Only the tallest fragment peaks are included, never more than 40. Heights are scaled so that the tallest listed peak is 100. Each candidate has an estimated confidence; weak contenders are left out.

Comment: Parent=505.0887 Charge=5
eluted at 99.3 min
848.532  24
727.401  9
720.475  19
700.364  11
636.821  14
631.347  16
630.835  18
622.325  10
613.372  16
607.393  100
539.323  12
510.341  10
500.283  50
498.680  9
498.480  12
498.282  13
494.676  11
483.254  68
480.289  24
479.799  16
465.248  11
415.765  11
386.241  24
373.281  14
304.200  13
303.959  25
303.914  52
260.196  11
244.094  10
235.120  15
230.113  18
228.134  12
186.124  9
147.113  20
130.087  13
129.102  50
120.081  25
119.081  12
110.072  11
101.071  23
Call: KGSLNINEFKELATQQLPHLLK - 0.99
Chemical formula: C114H189N31O33
Monoisotopic mass: 2520.4064 Da
Error: +0.3 ppm
Explained intensity: 75%
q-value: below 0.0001
Protein: Protein S100-A13 (S100a13, P97352)
Position in protein: 30-51
Organism: Mus musculus
Order taken from the database: K1-G2, S3-L4, E8-E11, L12-A13, T14-Q15
Ions assigned: 101.071 immonium Q | 110.072 immonium H | 120.081 immonium F | 129.102 y1-H2O | 130.087 y1-NH3 | 147.113 y1 | 186.124 b2 | 228.134 LN internal | 230.113 TQ internal | 235.120 PH internal | 244.094 NE internal | 260.196 y2 | 304.200 y5²⁺ | 373.281 y3 | 386.241 b4 | 480.289 y8-NH3²⁺ | 483.254 b5-NH3 | 500.283 b5 | 510.341 y4 | 539.323 y9²⁺ | 607.393 y5 | 613.372 b6 | 622.325 b11-NH3²⁺ | 630.835 b11²⁺ | 720.475 y6 | 727.401 b7 | 848.532 y7

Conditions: The sample material stems from Mus musculus. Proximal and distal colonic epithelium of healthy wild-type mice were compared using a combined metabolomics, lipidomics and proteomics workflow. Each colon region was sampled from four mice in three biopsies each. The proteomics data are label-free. Conditions of this sample: genotype: wild type; health: healthy. Peptides were generated by digestion with trypsin. The measurements used Q Exactive HF-X as the mass spectrometer and HCD for fragmentation.